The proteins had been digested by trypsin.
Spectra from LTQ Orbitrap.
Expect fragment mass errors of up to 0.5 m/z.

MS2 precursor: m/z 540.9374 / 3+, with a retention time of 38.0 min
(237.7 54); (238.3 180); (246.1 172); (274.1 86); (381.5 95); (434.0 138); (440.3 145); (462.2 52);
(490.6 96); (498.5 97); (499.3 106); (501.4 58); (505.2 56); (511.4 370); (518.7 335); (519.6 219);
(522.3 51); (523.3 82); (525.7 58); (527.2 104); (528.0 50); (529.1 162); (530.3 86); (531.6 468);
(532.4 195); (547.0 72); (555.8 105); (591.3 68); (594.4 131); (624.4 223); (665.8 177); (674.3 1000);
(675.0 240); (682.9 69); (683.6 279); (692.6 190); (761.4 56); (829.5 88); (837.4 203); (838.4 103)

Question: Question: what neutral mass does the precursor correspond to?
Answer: Neutral mass: 1619.790 Da; formula: (m/z − 1.00728) × 3.

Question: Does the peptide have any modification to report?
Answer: Yes, it is modified: carbamidomethylation on C1, carbamidomethylation on C3, a heavy SILAC label on K4 and a heavy SILAC label on R14.

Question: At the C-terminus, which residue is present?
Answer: Arginine, written R.

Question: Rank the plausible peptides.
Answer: C(+57.02)IC(+57.02)K(+6.02)PGFQLASDGR(+6.02)
Probability correct: 0.99
Alternative assignments: none

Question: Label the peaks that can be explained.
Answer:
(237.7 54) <?>; (238.3 180) <y2>; (246.1 172) <a2>; (274.1 86) <b2>; (381.5 95) <?>; (434.0 138) <?>; (440.3 145) <y4>; (462.2 52) <?>;
(490.6 96) <b8-H2O(2+)>; (498.5 97) <?>; (499.3 106) <b8(2+)>; (501.4 58) <?>; (505.2 56) <?>; (511.4 370) <y5>; (518.7 335) <?>; (519.6 219) <?>;
(522.3 51) <?>; (523.3 82) <?>; (525.7 58) <?>; (527.2 104) <?>; (528.0 50) <?>; (529.1 162) <?>; (530.3 86) <?>; (531.6 468) <?>;
(532.4 195) <?>; (547.0 72) <b9-H2O(2+)>; (555.8 105) <b9(2+)>; (591.3 68) <b10(2+)>; (594.4 131) <y11(2+)>; (624.4 223) <y6>; (665.8 177) <?>; (674.3 1000) <y12(2+)>;
(675.0 240) <?>; (682.9 69) <?>; (683.6 279) <b12-H2O(2+)>; (692.6 190) <b12(2+)>; (761.4 56) <?>; (829.5 88) <?>; (837.4 203) <?>; (838.4 103) <?>

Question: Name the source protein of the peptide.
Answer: Fibrillin-1 (Fbn1, Q61554), residues 598 to 611.

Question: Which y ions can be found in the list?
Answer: y2, y4, y5, y6, y11 and y12.

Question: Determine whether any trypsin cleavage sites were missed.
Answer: It has none.